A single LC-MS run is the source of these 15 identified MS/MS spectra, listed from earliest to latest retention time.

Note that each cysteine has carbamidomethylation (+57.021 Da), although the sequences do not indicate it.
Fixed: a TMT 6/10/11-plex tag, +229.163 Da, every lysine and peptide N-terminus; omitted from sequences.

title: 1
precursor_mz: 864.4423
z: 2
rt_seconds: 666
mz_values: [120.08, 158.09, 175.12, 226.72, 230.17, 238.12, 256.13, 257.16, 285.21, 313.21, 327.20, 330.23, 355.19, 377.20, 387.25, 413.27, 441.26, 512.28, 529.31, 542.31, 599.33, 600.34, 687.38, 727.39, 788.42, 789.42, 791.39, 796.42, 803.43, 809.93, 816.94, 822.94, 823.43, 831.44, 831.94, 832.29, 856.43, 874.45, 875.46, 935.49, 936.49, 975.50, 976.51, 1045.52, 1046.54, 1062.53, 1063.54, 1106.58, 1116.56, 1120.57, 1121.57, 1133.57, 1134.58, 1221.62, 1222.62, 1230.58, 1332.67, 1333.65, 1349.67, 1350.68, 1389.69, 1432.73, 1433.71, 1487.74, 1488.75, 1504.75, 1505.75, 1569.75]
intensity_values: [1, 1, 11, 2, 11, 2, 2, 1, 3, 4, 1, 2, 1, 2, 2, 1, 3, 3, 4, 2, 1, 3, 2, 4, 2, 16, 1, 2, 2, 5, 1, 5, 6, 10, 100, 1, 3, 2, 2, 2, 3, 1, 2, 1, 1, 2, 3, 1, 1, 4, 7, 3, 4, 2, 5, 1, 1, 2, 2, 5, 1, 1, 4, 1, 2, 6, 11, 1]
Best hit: M(+15.99)QTGQFTSAPSAVR isolated at M+2, 99%
Monoisotopic mass: 1724.8719 Da
Measured neutral mass: 1726.870 Da (M+2 peak)
Fragment ions: 120.08 is Imm-F, 158.09 is y1-NH3, 175.12 is y1, 230.17 is tag ion, 257.16 is y2-NH3, 377.20 is b1, 441.26 is b2-CH4SO, 512.28 is y5-NH3, 529.31 is y5, 542.31 is b3-CH4SO, 599.33 is b4-CH4SO, 600.34 is y6, 687.38 is y7, 727.39 is b5-CH4SO, 788.42 is y8, 789.42 is y8 isotope, 791.39 is b5, 831.44 is precursor-CH4SO++, 831.94 is precursor-CH4SO++ isotope, 874.45 is b6-CH4SO, 875.46 is b6-CH4SO isotope, 935.49 is y9, 936.49 is y9 isotope, 975.50 is b7-CH4SO, 976.51 is b7-CH4SO isotope, 1062.53 is b8-CH4SO, 1063.54 is y10, 1120.57 is y11, 1121.57 is y11 isotope, 1133.57 is b9-CH4SO, 1134.58 is b9-CH4SO isotope, 1221.62 is y12, 1222.62 is y12 isotope, 1349.67 is y13, 1350.68 is y13 isotope

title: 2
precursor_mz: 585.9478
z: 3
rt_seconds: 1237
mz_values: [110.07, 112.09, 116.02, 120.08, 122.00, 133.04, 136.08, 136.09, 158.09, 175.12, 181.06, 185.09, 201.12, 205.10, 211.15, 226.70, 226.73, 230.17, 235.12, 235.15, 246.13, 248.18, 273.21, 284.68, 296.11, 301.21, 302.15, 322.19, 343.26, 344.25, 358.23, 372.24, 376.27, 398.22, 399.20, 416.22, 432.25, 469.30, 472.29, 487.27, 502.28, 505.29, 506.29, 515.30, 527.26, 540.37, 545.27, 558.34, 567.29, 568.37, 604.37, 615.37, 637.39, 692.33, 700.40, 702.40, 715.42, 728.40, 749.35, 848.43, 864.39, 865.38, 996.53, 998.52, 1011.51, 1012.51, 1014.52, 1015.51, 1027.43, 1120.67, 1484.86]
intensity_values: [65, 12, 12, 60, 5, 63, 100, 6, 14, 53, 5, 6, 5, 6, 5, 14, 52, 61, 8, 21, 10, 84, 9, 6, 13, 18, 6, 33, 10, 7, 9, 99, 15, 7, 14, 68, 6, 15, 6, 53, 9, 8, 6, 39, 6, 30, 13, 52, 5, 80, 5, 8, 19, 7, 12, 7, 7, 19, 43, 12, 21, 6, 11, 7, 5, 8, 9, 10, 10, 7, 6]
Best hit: AAPVCYDGFEPSGR isolated at M+1, 99%
Monoisotopic mass: 1753.8297 Da
Measured neutral mass: 1754.822 Da (M+1 peak)
Fragment ions: 112.09 is Imm-R-NH3, 120.08 is Imm-F, 133.04 is Imm-C(cam), 136.08 is Imm-Y, 158.09 is y1-NH3, 175.12 is y1, 185.09 is internal PS, 205.10 is internal GF, 230.17 is tag ion, 273.21 is a1, 301.21 is b1, 302.15 is y3-NH3, 344.25 is a2, 372.24 is b2, 398.22 is y4-H2O, 399.20 is y4-NH3, 416.22 is y4, 469.30 is b3, 527.26 is y5-H2O, 540.37 is a4, 545.27 is y5, 568.37 is b4, 692.33 is y6, 700.40 is a5, 728.40 is b5, 749.35 is y7, 864.39 is y8, 865.38 is y8 isotope, 1027.43 is y9

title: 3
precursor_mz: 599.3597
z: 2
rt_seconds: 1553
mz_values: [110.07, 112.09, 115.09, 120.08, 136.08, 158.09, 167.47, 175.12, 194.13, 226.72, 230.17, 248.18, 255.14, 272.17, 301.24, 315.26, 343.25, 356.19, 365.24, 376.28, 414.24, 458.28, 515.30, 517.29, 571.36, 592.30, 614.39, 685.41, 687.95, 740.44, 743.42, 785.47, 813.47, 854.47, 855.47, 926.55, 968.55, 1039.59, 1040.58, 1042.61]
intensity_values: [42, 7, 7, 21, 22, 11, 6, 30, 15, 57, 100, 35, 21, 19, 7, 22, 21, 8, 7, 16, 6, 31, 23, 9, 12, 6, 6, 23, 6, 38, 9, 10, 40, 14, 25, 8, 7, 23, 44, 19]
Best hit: IDLNQIPR, 99%
Monoisotopic mass: 1196.7080 Da
Measured neutral mass: 1196.705 Da
Fragment ions: 112.09 is Imm-R-NH3, 158.09 is y1-NH3, 175.12 is y1, 230.17 is tag ion, 255.14 is y2-NH3, 272.17 is y2, 315.26 is a1, 343.25 is b1, 356.19 is internal LNQ, 458.28 is b2, 571.36 is b3, 685.41 is b4, 740.44 is y6, 785.47 is a5, 813.47 is b5, 855.47 is y7, 926.55 is b6

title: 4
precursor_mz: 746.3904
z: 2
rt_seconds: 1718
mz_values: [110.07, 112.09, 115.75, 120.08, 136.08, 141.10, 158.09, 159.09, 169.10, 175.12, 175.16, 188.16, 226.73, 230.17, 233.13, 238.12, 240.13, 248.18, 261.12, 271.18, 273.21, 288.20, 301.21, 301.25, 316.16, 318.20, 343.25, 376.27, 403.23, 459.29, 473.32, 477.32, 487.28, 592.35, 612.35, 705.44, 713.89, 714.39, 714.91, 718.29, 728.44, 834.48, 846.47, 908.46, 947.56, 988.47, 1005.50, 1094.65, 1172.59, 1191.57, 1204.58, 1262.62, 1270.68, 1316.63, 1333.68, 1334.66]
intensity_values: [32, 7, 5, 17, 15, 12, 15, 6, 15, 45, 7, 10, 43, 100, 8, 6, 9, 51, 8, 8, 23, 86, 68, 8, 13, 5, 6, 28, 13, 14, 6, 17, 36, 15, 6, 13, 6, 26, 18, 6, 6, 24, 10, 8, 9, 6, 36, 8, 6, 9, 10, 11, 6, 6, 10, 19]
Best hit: AWPYVQN(+0.98)DLR, 90%; AWPYVQ(+0.98)NDLR, 10%
The site of the modification is ambiguous.
Monoisotopic mass: 1490.7721 Da
Measured neutral mass: 1490.766 Da
Fragment ions (best match): 112.09 is Imm-R-NH3, 136.08 is Imm-Y, 158.09 is y1-NH3, 159.09 is Imm-W, 175.12 is y1, 230.17 is tag ion, 233.13 is internal PY-CO, 261.12 is internal PY, 271.18 is y2-NH3, 273.21 is a1, 288.20 is y2, 301.21 is b1, 403.23 is y3, 459.29 is a2, 487.28 is b2, 718.29 is internal PYVQN(+0.98)D, 846.47 is b5, 908.46 is y7, 988.47 is y8-NH3, 1005.50 is y8, 1191.57 is y9, 1204.58 is b8

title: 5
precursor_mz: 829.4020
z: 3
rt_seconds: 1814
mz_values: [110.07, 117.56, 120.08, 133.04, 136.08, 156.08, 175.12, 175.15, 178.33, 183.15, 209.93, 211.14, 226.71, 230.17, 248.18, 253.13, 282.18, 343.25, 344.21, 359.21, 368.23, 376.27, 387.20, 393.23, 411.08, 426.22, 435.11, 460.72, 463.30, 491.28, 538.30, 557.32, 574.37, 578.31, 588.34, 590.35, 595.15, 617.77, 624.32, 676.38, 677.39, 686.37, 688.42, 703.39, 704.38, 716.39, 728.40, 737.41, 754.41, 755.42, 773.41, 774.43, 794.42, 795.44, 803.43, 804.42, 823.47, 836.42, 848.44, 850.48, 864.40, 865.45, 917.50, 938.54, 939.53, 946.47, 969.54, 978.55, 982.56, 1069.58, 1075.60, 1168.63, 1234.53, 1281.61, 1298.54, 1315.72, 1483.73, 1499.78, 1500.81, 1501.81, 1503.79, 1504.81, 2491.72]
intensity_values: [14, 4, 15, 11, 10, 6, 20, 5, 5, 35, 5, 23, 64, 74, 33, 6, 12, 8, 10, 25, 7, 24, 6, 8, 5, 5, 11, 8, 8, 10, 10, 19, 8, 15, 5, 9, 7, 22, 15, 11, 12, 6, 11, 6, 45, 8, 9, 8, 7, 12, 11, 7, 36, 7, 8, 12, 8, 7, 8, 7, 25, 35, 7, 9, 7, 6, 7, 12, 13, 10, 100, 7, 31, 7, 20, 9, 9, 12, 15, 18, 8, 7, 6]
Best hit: EPTFCM(+15.99)GDDIPLAGLSQRPH, 99%
Monoisotopic mass: 2485.1933 Da
Measured neutral mass: 2485.184 Da
Cleavage: one end was not made by the enzyme
Fragment ions: 110.07 is Imm-H, 120.08 is Imm-F, 133.04 is Imm-C(cam), 156.08 is y1, 230.17 is tag ion, 253.13 is y2, 282.18 is internal PLA, 359.21 is b1, 435.11 is internal M(+15.99)GDD, 538.30 is y10++, 557.32 is b3, 624.32 is y5, 676.38 is a4, 686.37 is b4-H2O, 704.38 is b4, 737.41 is y6, 794.42 is y7, 836.42 is a5, 848.44 is y8-NH3, 864.40 is b5, 865.45 is y8, 978.55 is y9, 1075.60 is y10, 1234.53 is b9-CH4SO, 1298.54 is b9

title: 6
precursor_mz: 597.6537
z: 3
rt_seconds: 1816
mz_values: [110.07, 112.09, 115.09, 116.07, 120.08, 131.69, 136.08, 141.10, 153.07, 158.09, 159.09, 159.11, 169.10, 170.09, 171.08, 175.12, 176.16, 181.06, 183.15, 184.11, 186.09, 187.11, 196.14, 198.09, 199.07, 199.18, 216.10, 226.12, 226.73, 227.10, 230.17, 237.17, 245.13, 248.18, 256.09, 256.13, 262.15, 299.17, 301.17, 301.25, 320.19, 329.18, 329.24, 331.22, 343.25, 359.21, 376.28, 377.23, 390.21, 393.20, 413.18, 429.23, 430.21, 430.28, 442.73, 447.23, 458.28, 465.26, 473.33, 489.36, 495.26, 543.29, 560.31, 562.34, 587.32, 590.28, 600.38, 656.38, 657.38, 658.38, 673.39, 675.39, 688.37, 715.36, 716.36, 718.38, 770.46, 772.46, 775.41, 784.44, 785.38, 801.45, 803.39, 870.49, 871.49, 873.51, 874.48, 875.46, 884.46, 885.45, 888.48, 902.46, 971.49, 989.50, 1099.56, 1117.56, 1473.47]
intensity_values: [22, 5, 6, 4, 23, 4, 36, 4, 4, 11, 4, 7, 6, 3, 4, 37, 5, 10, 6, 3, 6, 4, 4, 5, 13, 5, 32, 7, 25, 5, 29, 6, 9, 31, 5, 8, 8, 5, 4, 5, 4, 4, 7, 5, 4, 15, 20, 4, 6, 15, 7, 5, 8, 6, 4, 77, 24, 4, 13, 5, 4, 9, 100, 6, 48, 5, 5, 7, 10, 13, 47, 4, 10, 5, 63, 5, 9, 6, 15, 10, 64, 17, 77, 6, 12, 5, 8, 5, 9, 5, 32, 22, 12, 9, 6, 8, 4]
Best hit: EVEESVSQILGQSR isolated at M+1, 99%
Monoisotopic mass: 1788.9420 Da
Measured neutral mass: 1789.939 Da (M+1 peak)
Fragment ions: 112.09 is Imm-R-NH3, 158.09 is y1-NH3, 159.11 is internal SV-CO, 169.10 is internal SV-H2O, 175.12 is y1, 186.09 is internal GQ, 187.11 is internal SV, 198.09 is internal SQ-H2O, 216.10 is internal SQ, 230.17 is tag ion, 245.13 is y2-NH3, 262.15 is y2, 299.17 is internal LGQ, 329.18 is internal SQI, 331.22 is a1, 359.21 is b1, 390.21 is y3, 429.23 is y4-H2O, 430.28 is a2, 447.23 is y4, 458.28 is b2, 543.29 is y5-NH3, 560.31 is y5, 587.32 is b3, 656.38 is y6-NH3, 657.38 is y6-NH3 isotope, 673.39 is y6, 688.37 is a4, 716.36 is b4, 775.41 is a5, 784.44 is y7-NH3, 785.38 is b5-H2O, 801.45 is y7, 803.39 is b5, 874.48 is a6, 884.46 is b6-H2O, 888.48 is y8, 902.46 is b6, 971.49 is b7-H2O, 989.50 is b7, 1117.56 is b8

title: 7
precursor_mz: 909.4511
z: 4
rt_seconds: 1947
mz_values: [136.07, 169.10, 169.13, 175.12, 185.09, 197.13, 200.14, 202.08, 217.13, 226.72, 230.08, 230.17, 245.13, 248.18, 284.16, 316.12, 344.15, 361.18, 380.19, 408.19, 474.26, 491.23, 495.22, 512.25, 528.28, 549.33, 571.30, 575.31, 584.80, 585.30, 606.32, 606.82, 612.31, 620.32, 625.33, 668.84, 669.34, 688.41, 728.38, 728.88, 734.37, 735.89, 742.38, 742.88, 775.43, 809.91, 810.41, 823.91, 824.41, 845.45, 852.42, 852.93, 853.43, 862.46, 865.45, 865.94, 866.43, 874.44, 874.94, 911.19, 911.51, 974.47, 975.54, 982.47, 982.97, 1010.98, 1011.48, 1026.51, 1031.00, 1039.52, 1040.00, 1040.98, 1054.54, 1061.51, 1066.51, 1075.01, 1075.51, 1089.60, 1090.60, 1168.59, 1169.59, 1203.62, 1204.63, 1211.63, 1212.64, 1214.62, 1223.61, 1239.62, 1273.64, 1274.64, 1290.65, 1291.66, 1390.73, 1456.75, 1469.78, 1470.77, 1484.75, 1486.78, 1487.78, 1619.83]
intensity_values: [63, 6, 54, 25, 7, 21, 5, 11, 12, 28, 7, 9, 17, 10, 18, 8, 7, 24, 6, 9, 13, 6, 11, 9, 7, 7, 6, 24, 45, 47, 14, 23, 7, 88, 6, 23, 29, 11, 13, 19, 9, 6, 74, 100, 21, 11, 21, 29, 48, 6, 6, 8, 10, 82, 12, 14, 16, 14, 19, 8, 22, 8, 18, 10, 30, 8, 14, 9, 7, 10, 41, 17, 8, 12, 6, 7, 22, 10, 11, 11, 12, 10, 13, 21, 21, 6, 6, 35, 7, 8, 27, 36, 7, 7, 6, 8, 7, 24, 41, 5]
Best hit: YRPSSAYNAPFYTTN(+0.98)GGAPVSNNISSLTIGER, 90%
Monoisotopic mass: 3633.7902 Da
Measured neutral mass: 3633.775 Da
Fragment ions: 136.07 is Imm-Y, 169.10 is internal AP, 169.13 is internal PV-CO, 175.12 is y1, 185.09 is internal PS, 197.13 is internal PV, 202.08 is internal SN, 217.13 is internal PF-CO, 230.08 is internal N(+0.98)GG, 230.17 is tag ion, 245.13 is internal PF, 284.16 is internal PVS, 316.12 is internal SNN, 344.15 is y3-NH3, 361.18 is y3, 408.19 is internal PFY, 474.26 is y4, 512.25 is internal PVSNN, 549.33 is b2, 575.31 is y5, 584.80 is b8++, 585.30 is b8++ isotope, 620.32 is b9++, 625.33 is internal PVSNNI, 668.84 is b10++, 669.34 is b10++ isotope, 688.41 is y6, 742.38 is b11++, 742.88 is b11++ isotope, 775.43 is y7, 823.91 is b12++, 824.41 is b12++ isotope, 862.46 is y8, 874.44 is b13++, 874.94 is b13++ isotope, 975.54 is y9, 982.47 is b15++, 1010.98 is b16++, 1011.48 is b16++ isotope, 1054.54 is b7, 1075.01 is b18++, 1089.60 is y10, 1090.60 is y10 isotope, 1168.59 is b8, 1169.59 is b8 isotope, 1203.62 is y11, 1204.63 is y11 isotope, 1211.63 is a9, 1212.64 is a9 isotope, 1239.62 is b9, 1290.65 is y12, 1291.66 is y12 isotope, 1486.78 is y14, 1487.78 is y14 isotope

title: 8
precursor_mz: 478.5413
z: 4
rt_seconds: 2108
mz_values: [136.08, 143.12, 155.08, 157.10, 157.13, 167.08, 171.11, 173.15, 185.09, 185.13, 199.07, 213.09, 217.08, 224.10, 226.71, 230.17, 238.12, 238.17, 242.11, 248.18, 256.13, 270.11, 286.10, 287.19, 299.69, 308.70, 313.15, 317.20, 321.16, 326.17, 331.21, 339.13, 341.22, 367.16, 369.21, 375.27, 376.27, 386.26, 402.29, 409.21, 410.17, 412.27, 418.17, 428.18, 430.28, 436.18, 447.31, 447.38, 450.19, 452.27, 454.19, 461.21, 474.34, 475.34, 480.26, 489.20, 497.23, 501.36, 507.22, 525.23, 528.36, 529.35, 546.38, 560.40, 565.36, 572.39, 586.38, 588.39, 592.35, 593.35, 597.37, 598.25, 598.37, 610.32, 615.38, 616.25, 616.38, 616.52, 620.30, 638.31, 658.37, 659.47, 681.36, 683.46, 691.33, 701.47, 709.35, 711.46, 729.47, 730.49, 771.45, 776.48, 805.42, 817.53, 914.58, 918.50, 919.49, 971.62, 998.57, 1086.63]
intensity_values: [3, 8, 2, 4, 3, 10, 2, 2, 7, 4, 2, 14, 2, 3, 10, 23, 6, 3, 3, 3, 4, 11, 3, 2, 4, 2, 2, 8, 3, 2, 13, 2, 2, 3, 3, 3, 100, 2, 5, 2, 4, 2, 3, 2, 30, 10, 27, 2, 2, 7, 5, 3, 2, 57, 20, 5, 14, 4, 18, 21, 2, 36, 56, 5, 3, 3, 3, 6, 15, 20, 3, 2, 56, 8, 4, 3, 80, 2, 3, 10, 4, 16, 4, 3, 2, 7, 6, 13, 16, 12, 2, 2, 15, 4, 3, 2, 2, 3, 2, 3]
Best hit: TVVSIPNGPSALAVK, 90%
Monoisotopic mass: 1910.1606 Da
Measured neutral mass: 1910.136 Da
Fragment ions: 143.12 is internal AV-CO, 155.08 is internal GP, 157.10 is internal PS-CO, 157.13 is internal AL-CO, 167.08 is internal PS-H2O, 171.11 is internal AV, 185.09 is internal PS, 185.13 is internal AL, 224.10 is internal GPS-H2O, 230.17 is tag ion, 238.12 is internal PSA-H2O, 238.17 is y2++, 242.11 is internal GPS, 256.13 is internal PSA, 313.15 is internal GPSA, 331.21 is b1, 369.21 is internal PSAL, 376.27 is y1, 402.29 is a2, 412.27 is b2-H2O, 430.28 is b2, 475.34 is y2, 501.36 is a3, 528.36 is y3-H2O, 529.35 is b3, 546.38 is y3, 588.39 is a4, 598.37 is b4-H2O, 616.38 is b4, 701.47 is a5, 711.46 is b5-H2O, 729.47 is b5, 730.49 is y5, 817.53 is y6, 914.58 is y7

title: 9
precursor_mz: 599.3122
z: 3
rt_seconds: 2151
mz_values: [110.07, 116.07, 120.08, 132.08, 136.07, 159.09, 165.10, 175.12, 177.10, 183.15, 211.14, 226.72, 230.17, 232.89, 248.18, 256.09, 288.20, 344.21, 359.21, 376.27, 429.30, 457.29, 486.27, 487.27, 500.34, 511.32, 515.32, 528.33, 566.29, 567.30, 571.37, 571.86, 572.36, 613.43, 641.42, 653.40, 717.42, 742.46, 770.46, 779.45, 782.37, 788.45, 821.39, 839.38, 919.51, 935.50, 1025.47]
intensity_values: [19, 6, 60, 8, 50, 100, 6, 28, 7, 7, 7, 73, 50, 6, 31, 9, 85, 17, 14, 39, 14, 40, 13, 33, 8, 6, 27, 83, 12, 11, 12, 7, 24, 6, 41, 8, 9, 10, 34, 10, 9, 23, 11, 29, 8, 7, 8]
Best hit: NLALEWGTDYDIR isolated at M+1, 99%
Monoisotopic mass: 1793.9151 Da
Measured neutral mass: 1794.915 Da (M+1 peak)
Fragment ions: 136.07 is Imm-Y, 159.09 is Imm-W, 175.12 is y1, 230.17 is tag ion, 288.20 is y2, 344.21 is b1, 429.30 is a2, 457.29 is b2, 500.34 is a3, 528.33 is b3, 566.29 is y4, 567.30 is y4 isotope, 613.43 is a4, 641.42 is b4, 742.46 is a5, 770.46 is b5, 782.37 is y6, 821.39 is y7-H2O, 839.38 is y7, 1025.47 is y8

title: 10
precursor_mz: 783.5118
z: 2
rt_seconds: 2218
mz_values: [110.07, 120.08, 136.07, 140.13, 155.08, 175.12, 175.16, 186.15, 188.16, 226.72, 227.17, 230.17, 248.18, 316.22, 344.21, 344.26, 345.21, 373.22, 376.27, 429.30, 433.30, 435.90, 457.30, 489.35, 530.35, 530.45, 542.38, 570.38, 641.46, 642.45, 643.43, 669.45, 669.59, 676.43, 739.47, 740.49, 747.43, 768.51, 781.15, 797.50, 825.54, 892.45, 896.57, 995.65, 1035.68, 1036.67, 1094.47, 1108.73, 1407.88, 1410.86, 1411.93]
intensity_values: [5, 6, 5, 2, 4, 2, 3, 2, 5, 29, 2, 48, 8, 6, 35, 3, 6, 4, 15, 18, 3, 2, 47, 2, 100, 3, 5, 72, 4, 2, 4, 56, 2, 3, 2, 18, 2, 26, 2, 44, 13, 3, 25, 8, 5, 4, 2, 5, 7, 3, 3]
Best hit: NILVIGPVPGK isolated at M+1, 99%
Monoisotopic mass: 1564.0118 Da
From protein: Cytochrome f (petA, A0A8F5V9E3)
Measured neutral mass: 1565.009 Da (M+1 peak)
Fragment ions: 155.08 is internal GP, 227.17 is internal IL, 230.17 is tag ion, 316.22 is a1, 344.21 is b1, 345.21 is b1 isotope, 376.27 is y1, 429.30 is a2, 433.30 is y2, 457.30 is b2, 530.35 is y3, 542.38 is a3, 570.38 is b3, 641.46 is a4, 642.45 is a4 isotope, 669.45 is b4, 896.57 is y7, 995.65 is y8, 1035.68 is b8, 1036.67 is b8 isotope, 1108.73 is y9

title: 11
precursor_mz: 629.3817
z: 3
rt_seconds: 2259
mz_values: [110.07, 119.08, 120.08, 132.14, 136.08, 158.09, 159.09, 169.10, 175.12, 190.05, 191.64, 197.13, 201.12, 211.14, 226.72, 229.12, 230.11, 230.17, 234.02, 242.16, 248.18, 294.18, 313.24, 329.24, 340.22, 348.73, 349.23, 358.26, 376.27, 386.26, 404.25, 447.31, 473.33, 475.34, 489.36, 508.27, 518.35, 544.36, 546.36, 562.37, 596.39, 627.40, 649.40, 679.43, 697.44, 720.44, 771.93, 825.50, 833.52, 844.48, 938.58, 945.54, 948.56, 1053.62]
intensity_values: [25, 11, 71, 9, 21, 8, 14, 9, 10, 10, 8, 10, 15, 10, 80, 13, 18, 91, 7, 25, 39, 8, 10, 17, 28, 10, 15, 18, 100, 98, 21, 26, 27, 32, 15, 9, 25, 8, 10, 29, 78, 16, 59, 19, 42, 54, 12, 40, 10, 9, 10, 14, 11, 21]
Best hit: GVPLTQLN(+0.98)LASSVK, 90%
Monoisotopic mass: 1885.1290 Da
Measured neutral mass: 1885.123 Da
Fragment ions: 197.13 is internal VP, 201.12 is internal LN(+0.98)-CO, 211.14 is internal PL, 229.12 is internal LN(+0.98), 230.11 is internal TQ, 230.17 is tag ion, 358.26 is a2, 376.27 is y1, 386.26 is b2, 475.34 is y2, 544.36 is y3-H2O, 562.37 is y3, 596.39 is b4, 649.40 is y4, 679.43 is b5-H2O, 697.44 is b5, 720.44 is y5, 825.50 is b6, 833.52 is y6, 938.58 is b7, 948.56 is y7, 1053.62 is b8

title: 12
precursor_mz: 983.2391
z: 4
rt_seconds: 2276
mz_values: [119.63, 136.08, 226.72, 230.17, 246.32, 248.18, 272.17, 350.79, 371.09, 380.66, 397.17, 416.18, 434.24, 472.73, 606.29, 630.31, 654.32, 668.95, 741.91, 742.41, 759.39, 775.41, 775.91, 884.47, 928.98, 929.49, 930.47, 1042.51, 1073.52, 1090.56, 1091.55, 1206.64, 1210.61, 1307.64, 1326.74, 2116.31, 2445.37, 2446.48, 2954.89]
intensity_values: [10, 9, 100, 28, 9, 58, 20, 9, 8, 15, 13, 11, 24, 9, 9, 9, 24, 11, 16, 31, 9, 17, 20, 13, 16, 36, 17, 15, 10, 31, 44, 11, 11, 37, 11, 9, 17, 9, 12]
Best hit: S(+79.97)PEHALFTKPVYDQTEQLPPAPWETQEPR, 90%
Monoisotopic mass: 3928.9443 Da
Measured neutral mass: 3928.927 Da
Fragment ions: 136.08 is Imm-Y, 230.17 is tag ion, 272.17 is y2, 380.66 is b4++, 397.17 is b1, 416.18 is b5++, 472.73 is b6++, 630.31 is y5, 654.32 is y11++, 759.39 is y6, 775.41 is b9++, 775.91 is b9++ isotope, 1042.51 is y8, 1073.52 is b7-H2O, 1091.55 is b7, 1206.64 is b17-H3PO4++, 1210.61 is y10, 1307.64 is y11

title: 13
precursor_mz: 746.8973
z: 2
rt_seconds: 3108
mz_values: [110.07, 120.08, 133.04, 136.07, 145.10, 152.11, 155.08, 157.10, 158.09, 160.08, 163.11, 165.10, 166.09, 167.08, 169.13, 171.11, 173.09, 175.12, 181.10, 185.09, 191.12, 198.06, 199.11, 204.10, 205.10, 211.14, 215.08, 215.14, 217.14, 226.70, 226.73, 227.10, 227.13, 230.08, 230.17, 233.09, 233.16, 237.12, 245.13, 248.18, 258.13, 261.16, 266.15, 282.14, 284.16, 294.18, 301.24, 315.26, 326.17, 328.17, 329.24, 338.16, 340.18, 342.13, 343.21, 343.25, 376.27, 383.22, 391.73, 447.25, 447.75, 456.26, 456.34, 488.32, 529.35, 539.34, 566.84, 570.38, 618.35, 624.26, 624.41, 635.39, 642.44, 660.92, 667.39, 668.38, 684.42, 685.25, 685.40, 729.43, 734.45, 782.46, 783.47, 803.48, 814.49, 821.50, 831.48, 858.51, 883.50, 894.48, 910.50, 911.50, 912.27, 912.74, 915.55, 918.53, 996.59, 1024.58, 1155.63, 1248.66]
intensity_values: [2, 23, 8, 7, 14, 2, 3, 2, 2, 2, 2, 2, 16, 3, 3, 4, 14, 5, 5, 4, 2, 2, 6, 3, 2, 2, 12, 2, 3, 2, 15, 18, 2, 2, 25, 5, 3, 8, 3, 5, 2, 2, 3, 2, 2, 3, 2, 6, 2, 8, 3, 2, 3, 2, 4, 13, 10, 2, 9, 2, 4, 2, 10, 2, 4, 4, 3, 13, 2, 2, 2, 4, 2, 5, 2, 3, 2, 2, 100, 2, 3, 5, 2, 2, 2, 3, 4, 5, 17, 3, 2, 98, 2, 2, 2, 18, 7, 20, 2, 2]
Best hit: ILNDPELMTAF, 99%
Monoisotopic mass: 1491.7846 Da
Measured neutral mass: 1491.780 Da
Cleavage: one end was not made by the enzyme
Fragment ions: 120.08 is Imm-F, 145.10 is internal TA-CO, 155.08 is internal TA-H2O, 166.09 is y1, 173.09 is internal TA, 199.11 is internal PE-CO, 205.10 is internal MT-CO, 215.08 is internal MT-H2O, 217.14 is internal LM-CO, 227.10 is internal PE, 230.08 is internal ND, 230.17 is tag ion, 233.09 is internal MT, 237.12 is y2, 245.13 is internal LM, 315.26 is a1, 340.18 is internal PEL, 342.13 is internal DPE, 343.25 is b1, 456.34 is b2, 570.38 is b3, 667.39 is b4-H2O, 668.38 is b4-NH3, 685.40 is b4, 782.46 is b5, 783.47 is b5 isotope, 883.50 is a6, 894.48 is b6-NH3, 911.50 is b6, 996.59 is a7, 1024.58 is b7, 1155.63 is b8

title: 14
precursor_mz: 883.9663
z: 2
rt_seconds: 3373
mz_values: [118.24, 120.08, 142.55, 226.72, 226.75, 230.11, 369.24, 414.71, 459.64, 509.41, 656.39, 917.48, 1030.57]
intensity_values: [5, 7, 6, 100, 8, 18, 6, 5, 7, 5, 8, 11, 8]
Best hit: VTPEFNLVFFNPN, 90%
Monoisotopic mass: 1765.9242 Da
Measured neutral mass: 1765.918 Da
Cleavage: one end was not made by the enzyme
Fragment ions: 120.08 is Imm-F, 230.11 is y2, 656.39 is b4, 917.48 is b6, 1030.57 is b7

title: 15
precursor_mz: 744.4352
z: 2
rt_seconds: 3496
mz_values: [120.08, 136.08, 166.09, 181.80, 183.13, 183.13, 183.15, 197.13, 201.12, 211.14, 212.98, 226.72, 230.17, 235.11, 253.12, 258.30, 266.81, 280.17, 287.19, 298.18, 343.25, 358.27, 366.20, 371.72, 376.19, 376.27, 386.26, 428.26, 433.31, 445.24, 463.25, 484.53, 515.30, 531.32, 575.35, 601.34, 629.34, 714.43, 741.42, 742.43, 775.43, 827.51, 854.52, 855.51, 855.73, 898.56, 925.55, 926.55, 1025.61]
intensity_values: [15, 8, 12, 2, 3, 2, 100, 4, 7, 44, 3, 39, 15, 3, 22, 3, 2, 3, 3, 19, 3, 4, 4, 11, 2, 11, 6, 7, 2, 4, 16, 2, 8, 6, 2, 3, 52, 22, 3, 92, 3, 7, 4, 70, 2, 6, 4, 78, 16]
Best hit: GVENLLAVPISF, 99%
Monoisotopic mass: 1486.8598 Da
Measured neutral mass: 1486.856 Da
Cleavage: one end was not made by the enzyme
Fragment ions: 120.08 is Imm-F, 166.09 is y1, 183.15 is internal PI-CO, 197.13 is internal VP, 201.12 is internal IS, 211.14 is internal PI, 230.17 is tag ion, 235.11 is y2-H2O, 253.12 is y2, 280.17 is internal PIS-H2O, 287.19 is b1, 298.18 is internal PIS, 358.27 is a2, 366.20 is y3, 386.26 is b2, 445.24 is y4-H2O, 463.25 is y4, 515.30 is b3, 601.34 is a4, 629.34 is b4, 714.43 is a5, 742.43 is b5, 827.51 is a6, 855.51 is b6, 898.56 is a7, 926.55 is b7, 1025.61 is b8

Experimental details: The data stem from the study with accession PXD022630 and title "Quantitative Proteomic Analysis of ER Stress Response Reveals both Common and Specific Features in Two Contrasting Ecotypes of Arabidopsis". The sample derives from Arabidopsis thaliana. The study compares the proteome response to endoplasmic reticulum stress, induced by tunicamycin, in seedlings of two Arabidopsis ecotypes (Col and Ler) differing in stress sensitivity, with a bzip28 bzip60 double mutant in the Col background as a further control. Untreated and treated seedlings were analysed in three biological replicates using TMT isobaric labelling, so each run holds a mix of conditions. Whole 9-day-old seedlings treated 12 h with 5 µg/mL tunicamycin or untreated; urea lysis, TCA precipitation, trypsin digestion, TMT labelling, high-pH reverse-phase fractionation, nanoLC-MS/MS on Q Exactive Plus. Conditions of this sample: material: whole seedlings. Proteins were proteolysed with trypsin. Method used for fragmentation: HCD.